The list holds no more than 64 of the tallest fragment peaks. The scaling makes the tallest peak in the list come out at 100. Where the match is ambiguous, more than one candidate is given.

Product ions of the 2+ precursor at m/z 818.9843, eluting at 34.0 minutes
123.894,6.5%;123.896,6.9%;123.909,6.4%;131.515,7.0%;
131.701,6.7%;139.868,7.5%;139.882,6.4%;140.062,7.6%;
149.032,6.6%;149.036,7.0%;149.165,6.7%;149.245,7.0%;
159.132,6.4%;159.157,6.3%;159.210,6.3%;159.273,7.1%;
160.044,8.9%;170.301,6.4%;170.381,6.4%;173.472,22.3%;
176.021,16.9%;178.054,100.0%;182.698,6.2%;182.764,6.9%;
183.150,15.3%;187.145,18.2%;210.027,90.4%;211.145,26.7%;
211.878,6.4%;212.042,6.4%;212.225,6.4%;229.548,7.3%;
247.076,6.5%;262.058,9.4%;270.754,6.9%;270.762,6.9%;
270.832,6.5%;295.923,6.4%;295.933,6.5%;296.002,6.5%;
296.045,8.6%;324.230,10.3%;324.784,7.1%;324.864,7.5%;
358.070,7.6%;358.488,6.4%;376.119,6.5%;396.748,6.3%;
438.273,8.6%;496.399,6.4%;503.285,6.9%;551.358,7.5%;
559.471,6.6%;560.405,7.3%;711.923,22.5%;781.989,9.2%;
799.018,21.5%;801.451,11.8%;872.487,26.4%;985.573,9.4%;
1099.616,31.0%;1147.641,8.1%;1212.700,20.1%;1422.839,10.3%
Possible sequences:
  TIPLINLANALDIQK - 0.99
Molecular formula: C74H129N19O22
Calculated monoisotopic mass: 1635.9560 Da
Intensity explained: 20%
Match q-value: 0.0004
Protein: Putative CheW like chemotaxis response regulatory protein (cheV, Q1PYY0)
Position in protein: 65-79
Annotation: y4 at 503.285, y7 at 801.451, y8 at 872.487, y9 at 985.573, y10 at 1099.616, y11 at 1212.700, y13 at 1422.839, y13 2+ at 711.923, a2 at 187.145

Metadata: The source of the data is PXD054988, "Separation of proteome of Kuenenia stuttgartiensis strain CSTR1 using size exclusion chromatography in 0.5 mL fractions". Taxonomy: Candidatus Kuenenia stuttgartensis. The sample: run type: fraction series; strain: CSTR1; material: cell extract; extract: size exclusion fraction F18 (0.5 mL); fraction: F18. Digestion enzyme: trypsin. MS instrument: Orbitrap Fusion | fragmentation: HCD.